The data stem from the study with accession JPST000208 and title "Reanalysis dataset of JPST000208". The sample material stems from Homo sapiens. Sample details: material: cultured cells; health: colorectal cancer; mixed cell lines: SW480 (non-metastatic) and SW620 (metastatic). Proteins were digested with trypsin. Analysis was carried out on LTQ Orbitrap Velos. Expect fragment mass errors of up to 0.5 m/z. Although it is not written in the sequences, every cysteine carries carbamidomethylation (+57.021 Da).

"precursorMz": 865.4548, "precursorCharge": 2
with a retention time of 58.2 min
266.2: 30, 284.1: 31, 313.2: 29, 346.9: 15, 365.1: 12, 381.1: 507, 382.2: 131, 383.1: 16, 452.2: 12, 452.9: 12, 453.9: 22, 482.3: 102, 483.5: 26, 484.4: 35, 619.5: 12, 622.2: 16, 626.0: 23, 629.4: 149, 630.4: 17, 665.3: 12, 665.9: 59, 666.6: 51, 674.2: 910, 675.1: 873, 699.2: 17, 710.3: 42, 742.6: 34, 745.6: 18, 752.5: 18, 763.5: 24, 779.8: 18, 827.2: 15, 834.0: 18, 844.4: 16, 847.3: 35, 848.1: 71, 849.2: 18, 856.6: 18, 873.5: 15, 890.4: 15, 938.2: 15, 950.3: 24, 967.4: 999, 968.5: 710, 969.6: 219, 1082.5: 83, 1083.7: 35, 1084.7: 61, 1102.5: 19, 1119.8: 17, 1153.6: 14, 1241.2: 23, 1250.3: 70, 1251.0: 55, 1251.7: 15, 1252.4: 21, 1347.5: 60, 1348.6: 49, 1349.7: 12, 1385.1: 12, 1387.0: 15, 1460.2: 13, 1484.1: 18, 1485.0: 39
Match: [Gln->pyro-Glu]-QLSAPPADPQLFHVAR
How sure: 99%
Mods: cyclisation to pyroglutamate on the N-terminus | Calculated mass: 1728.8948 Da | Precursor mass error: +0.2 ppm | Share of listed intensity explained: 55% | Backbone bonds with an ion: 8 of 15 | Source protein: Isoform 3 of Cysteine--tRNA ligase, cytoplasmic (CARS1, P49589-3) | Taxon: Homo sapiens | Neutral mass: 1728.895 Da | Stretches of unproven order: Q1-A4, P6-A7, P9-Q10, H13-V14, A15-R16
Peak identities: 284.1 = a3, 482.3 = y4, 483.5 = y4 13C, 484.4 = y8^2, 626.0 = y11^2, 629.4 = y5, 674.2 = y12^2, 742.6 = y6, 763.5 = b8, 967.4 = y8, 968.5 = y8 13C, 1082.5 = y9, 1084.7 = b11-NH3, 1347.5 = y12, 1348.6 = y12 13C, 1485.0 = b14